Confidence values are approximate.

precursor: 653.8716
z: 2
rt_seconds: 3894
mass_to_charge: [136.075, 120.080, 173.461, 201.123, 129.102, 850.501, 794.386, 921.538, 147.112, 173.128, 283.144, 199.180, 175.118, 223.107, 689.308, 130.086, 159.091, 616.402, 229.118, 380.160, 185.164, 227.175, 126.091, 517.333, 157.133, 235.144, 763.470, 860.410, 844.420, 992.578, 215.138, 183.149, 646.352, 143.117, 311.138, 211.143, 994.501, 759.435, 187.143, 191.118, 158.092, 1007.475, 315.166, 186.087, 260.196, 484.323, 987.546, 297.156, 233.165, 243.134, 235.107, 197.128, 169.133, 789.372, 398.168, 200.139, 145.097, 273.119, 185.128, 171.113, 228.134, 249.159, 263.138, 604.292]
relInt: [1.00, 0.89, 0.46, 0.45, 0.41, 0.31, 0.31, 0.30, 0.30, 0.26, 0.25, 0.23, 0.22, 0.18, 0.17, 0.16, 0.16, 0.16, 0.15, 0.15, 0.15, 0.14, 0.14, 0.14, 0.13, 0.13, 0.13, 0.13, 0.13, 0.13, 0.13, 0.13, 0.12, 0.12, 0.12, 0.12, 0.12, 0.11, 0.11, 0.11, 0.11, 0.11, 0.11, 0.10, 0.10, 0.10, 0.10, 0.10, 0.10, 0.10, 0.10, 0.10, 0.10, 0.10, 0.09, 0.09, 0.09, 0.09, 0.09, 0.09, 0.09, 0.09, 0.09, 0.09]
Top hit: LSNASAFVGSILK
ID confidence: 50%
Also possible: LSNAASFVGSILK, probability 40%
Measured neutral mass: 1305.729 Da
Ions assigned (first sequence): 120.080 = Imm-F; 129.102 = y1-H2O+; 130.086 = y1-NH3+; 147.112 = y1+; 173.128 = a2+; 201.123 = b2+; 260.196 = y2+; 273.119 = int SNA; 297.156 = b3-H2O+; 315.166 = b3+; 517.333 = y5+; 616.402 = y6+; 763.470 = y7+; 921.538 = y9+; 992.578 = y10+

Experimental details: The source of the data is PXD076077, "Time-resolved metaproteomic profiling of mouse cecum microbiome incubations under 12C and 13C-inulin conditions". Protein digestion was performed with trypsin. Spectra from Orbitrap Fusion, fragmentation method HCD.